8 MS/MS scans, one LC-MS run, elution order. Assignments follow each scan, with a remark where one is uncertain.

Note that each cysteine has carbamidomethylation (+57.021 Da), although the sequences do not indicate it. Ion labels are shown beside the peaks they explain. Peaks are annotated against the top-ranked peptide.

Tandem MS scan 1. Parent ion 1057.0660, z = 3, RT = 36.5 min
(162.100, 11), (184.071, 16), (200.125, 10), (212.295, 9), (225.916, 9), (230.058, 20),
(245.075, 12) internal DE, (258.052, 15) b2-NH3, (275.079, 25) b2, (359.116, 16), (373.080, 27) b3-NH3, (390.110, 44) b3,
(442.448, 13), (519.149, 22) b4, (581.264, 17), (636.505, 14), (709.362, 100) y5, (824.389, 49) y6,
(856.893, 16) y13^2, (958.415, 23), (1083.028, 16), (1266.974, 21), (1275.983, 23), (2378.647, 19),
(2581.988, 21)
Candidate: CNDEVDCDDESDEKDCEQVDYRQDK via the M+3 peak, very likely
Molecular formula: C121H184N36O58S3 | Intensity explained: 55% | Neutral mass: 3168.176 Da (M+3 peak)

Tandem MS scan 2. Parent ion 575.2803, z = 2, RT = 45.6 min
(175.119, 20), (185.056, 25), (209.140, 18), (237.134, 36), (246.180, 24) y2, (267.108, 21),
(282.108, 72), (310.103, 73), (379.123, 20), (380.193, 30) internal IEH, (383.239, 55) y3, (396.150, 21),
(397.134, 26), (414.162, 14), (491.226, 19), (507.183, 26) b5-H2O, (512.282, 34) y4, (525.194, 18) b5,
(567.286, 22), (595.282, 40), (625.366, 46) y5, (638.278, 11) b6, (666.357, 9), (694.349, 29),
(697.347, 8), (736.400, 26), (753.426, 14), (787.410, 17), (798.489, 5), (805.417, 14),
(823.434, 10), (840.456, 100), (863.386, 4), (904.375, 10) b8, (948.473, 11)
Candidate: RGTEGIEHVK with an aluminium ion in place of three protons (+23.958 Da) (unlocalised), toss-up
Neutral mass: 1148.546 Da

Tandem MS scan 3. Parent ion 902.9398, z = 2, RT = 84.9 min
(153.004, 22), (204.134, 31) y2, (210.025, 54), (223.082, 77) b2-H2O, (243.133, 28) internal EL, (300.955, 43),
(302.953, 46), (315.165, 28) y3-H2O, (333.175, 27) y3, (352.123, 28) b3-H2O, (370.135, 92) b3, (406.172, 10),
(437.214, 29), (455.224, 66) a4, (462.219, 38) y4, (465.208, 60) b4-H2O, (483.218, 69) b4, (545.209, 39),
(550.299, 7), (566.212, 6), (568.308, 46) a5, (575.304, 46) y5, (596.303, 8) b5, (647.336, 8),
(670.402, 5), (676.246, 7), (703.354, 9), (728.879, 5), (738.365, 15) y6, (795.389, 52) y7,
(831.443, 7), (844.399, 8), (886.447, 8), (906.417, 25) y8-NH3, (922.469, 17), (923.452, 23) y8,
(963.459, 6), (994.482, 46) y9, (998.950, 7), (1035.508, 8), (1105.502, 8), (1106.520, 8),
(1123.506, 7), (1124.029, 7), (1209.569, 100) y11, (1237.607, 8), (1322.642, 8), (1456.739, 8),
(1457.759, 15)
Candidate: SH(+15.99)ELISQAQGYLEEGK, likely
Neutral mass: 1803.865 Da

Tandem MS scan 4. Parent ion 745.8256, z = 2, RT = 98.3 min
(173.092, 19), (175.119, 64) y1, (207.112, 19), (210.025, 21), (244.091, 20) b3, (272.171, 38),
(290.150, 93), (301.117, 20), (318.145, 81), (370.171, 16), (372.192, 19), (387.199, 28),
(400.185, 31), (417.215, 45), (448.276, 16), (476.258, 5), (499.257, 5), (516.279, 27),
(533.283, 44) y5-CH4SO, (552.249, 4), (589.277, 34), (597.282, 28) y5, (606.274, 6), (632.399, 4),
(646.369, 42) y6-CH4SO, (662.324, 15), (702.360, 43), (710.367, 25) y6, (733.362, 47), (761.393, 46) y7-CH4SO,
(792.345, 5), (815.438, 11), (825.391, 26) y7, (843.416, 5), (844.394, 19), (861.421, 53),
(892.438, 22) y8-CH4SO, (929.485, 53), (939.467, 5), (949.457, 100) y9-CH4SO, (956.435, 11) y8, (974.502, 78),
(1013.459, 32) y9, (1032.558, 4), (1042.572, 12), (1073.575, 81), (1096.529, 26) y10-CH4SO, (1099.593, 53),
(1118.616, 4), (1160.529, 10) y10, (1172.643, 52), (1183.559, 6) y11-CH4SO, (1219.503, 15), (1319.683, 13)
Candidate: GADSFGMDLGAFM(+15.99)R, very likely
Molecular formula: C63H95N17O21S2 | Precursor error: +2.5 ppm | Intensity explained: 31% | Neutral mass: 1489.637 Da | Termini: one end was not made by the enzyme

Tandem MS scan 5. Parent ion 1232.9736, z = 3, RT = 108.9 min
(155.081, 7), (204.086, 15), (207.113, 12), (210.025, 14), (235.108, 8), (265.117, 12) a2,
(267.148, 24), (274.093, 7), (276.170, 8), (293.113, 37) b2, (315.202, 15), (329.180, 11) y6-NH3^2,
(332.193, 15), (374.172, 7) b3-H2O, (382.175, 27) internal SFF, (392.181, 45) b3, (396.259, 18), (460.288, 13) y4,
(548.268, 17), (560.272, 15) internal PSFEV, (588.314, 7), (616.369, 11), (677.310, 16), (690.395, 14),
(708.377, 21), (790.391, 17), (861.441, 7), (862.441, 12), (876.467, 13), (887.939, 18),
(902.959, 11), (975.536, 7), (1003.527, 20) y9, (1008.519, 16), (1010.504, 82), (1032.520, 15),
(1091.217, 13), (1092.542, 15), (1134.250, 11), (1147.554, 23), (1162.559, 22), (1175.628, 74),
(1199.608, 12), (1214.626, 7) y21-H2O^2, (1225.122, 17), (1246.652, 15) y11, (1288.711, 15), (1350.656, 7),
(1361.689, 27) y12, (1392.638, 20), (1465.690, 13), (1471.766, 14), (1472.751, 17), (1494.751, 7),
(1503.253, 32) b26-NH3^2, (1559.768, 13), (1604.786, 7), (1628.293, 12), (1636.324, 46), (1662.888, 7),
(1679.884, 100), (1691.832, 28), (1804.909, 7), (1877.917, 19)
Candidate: EYVVPSFEVSLTPTKSFFYIDDKDLTVDITAR via the M+1 peak, toss-up
Neutral mass: 3695.899 Da (M+1 peak)

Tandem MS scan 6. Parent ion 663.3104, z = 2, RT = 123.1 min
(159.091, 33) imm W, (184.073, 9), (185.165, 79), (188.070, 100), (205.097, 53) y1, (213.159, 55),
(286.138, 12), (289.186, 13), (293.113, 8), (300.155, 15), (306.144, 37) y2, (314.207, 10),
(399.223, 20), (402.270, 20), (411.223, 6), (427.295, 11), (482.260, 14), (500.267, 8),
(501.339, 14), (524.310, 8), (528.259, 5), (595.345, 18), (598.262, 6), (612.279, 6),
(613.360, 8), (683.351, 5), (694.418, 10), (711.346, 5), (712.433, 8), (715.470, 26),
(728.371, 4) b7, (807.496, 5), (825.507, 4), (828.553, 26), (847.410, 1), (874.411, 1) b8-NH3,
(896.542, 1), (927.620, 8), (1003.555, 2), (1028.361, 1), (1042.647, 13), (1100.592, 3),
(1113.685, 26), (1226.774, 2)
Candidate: VTGWGNLYETW, very likely
Molecular formula: C63H84N14O18 | Precursor error: -1.9 ppm | Intensity explained: 18% | Neutral mass: 1324.606 Da | Termini: one end was not made by the enzyme

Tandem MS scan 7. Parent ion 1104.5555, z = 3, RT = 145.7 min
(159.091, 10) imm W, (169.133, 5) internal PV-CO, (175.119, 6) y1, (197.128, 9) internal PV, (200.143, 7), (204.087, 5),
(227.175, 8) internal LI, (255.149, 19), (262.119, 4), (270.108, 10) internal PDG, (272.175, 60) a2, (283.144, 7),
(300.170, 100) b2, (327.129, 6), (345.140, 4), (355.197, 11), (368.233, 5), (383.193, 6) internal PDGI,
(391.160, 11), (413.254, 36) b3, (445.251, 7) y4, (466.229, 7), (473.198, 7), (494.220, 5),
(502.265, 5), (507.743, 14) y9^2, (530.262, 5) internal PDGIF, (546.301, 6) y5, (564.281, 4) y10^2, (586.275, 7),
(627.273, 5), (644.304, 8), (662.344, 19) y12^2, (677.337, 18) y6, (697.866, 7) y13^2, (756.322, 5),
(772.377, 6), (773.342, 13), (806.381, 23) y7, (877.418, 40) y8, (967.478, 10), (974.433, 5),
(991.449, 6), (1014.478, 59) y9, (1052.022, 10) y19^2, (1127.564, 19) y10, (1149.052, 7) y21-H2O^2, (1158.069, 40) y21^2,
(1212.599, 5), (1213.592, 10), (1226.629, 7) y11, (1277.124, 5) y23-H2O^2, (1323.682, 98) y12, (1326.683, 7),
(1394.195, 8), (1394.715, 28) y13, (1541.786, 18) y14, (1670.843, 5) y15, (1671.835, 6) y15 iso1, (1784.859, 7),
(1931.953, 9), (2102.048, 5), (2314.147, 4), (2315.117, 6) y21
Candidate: WLILNTQQPDGIFN(+0.98)EFAPVIHAEMTGNVR, likely
Neutral mass: 3310.645 Da

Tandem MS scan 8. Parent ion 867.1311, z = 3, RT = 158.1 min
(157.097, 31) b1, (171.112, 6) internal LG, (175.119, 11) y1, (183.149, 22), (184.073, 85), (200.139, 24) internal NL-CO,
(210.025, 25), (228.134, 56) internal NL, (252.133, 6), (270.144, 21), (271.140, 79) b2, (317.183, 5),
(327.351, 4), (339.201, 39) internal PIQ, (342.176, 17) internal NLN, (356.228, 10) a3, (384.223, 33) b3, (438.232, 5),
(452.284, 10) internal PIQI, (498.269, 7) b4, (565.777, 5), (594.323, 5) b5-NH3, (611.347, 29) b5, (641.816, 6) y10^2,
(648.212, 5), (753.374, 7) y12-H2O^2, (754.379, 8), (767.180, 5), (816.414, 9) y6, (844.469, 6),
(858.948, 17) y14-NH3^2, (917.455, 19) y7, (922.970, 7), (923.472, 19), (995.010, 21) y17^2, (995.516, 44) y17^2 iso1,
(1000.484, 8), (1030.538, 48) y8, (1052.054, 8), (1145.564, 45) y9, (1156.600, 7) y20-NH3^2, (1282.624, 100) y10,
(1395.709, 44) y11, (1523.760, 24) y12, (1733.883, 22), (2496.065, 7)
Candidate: (+43.01)-INLNLGPTPIQIHDLTYMFLSR, very likely
Molecular formula: C118H187N31O33S | Precursor error: +3.3 ppm | Intensity explained: 73% | Neutral mass: 2598.371 Da

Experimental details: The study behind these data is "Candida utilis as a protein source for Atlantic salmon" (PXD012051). The sample is from Salmo salar. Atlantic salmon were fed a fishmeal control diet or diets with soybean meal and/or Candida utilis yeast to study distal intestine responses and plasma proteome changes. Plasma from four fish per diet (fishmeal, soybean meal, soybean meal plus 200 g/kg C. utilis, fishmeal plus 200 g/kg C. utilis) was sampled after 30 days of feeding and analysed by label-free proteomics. The sample: material: blood plasma. Proteolysis: trypsin. Measured on Q Exactive.